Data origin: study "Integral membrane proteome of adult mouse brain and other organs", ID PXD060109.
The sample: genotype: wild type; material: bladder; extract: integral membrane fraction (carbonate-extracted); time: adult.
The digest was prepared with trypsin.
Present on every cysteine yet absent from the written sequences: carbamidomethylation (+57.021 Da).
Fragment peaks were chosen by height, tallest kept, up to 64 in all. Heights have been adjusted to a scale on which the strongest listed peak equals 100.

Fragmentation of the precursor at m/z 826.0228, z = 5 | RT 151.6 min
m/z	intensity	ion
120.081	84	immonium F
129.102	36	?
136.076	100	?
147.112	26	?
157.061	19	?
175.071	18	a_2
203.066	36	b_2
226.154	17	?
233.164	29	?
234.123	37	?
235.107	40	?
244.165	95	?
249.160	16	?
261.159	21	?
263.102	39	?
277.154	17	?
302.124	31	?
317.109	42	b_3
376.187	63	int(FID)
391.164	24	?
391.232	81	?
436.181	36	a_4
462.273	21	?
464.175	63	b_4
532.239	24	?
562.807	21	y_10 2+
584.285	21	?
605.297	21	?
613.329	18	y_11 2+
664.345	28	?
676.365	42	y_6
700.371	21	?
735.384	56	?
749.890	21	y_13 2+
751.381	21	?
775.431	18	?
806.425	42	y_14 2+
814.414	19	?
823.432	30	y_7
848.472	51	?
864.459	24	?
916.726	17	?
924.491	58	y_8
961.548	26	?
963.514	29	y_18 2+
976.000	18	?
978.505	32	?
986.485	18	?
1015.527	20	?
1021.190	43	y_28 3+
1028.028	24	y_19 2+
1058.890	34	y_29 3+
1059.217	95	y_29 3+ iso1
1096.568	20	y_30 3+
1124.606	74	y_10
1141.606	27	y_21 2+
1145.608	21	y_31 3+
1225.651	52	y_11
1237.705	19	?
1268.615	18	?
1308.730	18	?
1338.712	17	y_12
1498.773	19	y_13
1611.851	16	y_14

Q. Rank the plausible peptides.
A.
1) SDNFIDFLLEDGEHVIKVEGSAVICLTSLTFTTNKGR | near certain, 99%
Probable second peptide in the scan: ATM(ox)ALTLGGTAYAIYLLAMAAFPK (3+, m/z 825.77): 147.112 is y_1, 244.165 is y_2, 391.164 is b_4, 391.232 is y_3, 462.273 is y_4, 605.297 is b_6, 664.345 is y_6, 735.384 is y_7, 848.472 is y_8, 961.548 is y_9, 1237.705 is y_11, 1308.730 is y_12